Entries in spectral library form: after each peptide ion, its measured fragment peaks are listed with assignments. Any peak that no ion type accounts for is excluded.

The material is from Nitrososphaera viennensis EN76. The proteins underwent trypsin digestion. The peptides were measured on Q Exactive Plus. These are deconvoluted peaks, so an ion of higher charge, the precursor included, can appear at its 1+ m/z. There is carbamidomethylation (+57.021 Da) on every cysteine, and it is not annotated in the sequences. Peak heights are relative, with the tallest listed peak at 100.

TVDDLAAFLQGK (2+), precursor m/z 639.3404
101.071(7%) "Q immonium"
120.081(11%) "F immonium"
129.102(6%) "y1-H2O+"
147.113(1%) "y1+"
173.128(100%) "a2+"
186.124(1%) "y2-H2O+"
201.123(26%) "b2+"
204.134(7%) "y2+"
219.113(2%) "int AF"
229.119(1%) "int DL"
290.150(1%) "int AAF"
314.182(3%) "y3-H2O+"
315.167(6%) "y3-NH3+"
316.150(3%) "b3+"
330.128(1%) "int VDD"
332.193(11%) "y3+"
344.146(4%) "int DDL"
403.234(2%) "int LAAF"
413.168(1%) "b4-H2O+"
415.183(1%) "int DDLA"
431.179(6%) "b4+"
445.277(8%) "y4+"
592.346(8%) "y5+"
663.380(13%) "y6+"
734.419(18%) "y7+"
847.497(4%) "y8+"
962.523(3%) "y9+"
1077.554(24%) "y10+"
Match probability: 99%